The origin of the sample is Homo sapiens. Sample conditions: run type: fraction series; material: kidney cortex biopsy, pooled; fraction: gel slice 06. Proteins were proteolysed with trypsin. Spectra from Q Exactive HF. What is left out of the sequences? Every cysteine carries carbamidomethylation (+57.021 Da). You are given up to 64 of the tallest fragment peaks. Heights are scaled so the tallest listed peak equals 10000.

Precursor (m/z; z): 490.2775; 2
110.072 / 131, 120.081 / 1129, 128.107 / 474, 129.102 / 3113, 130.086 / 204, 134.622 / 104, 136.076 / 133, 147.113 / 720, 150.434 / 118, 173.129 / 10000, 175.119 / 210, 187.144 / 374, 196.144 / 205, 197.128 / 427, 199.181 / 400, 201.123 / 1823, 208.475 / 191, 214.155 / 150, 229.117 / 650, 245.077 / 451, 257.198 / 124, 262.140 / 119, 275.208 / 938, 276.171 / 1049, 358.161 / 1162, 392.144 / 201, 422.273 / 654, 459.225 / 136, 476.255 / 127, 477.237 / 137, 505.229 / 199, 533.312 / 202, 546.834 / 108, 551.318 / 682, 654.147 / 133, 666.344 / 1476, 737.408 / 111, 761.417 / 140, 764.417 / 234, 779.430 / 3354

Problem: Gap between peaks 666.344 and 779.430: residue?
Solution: The difference is 113.086, which corresponds to leucine or isoleucine (L/I), residue mass 113.084.

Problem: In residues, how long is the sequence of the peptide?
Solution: Number of residues: 8.

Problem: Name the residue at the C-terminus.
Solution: It is lysine (K).

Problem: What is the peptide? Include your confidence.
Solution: {"SILDEFKK": 0.99}

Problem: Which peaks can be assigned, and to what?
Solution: 173.129 -> a2, 779.430 -> y6, 129.102 -> y1-H2O, 201.123 -> b2, 666.344 -> y5, 358.161 -> internal LDE, 120.081 -> immonium F, 276.171 -> internal FK, 275.208 -> y2, 147.113 -> y1, 551.318 -> y4, 422.273 -> y3, 229.117 -> internal LD, 245.077 -> internal DE, 130.086 -> y1-NH3, 533.312 -> y4-H2O, 392.144 -> internal DEF, 505.229 -> internal LDEF, 761.417 -> y6-H2O, 257.198 -> y2-H2O